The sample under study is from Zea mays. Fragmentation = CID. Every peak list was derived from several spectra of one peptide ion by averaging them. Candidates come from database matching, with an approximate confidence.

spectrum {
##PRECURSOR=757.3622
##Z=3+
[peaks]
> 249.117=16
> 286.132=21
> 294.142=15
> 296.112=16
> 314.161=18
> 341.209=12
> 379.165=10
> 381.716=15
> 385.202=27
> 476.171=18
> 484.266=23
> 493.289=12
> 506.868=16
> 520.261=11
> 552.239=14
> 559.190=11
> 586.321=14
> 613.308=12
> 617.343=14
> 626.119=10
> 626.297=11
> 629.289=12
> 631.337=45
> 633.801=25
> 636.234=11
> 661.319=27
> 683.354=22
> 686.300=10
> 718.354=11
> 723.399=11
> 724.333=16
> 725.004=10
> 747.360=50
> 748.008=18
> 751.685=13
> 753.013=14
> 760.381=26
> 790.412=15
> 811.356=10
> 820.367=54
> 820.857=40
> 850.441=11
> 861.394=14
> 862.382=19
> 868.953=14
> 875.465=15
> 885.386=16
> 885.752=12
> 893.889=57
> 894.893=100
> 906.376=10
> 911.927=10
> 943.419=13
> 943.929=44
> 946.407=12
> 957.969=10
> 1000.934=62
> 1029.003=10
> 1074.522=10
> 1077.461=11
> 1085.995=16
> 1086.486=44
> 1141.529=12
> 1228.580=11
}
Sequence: VGLDVFEDEPYMKPGLADM[+15.9949]K [almost certain, 99%]
PTMs: oxidation on M19; Formula: C101H156N22O33S2; Explained intensity: 46%; Order taken from the database: G2-L3, D8-E9, P10-M12, P14-D18, M19-K20
Peaks accounted for: GLD internal 286.132, y2 294.142, b4 385.202, b5 484.266, b6-H2O 613.308, b6 631.337, y11++ 633.801, y7-CH4SO 683.354, y19+++ 724.333, y7 747.360, prec-NH3+++ 751.685, b7 760.381, y14-H2O++ 811.356, y14++ 820.367, y14++ M+1 820.857, y8 875.465, y15-NH3++ 885.386, y15++ 893.889, y16++ 943.419, y17++ 1000.934, y19-NH3++ 1077.461, y19++ 1085.995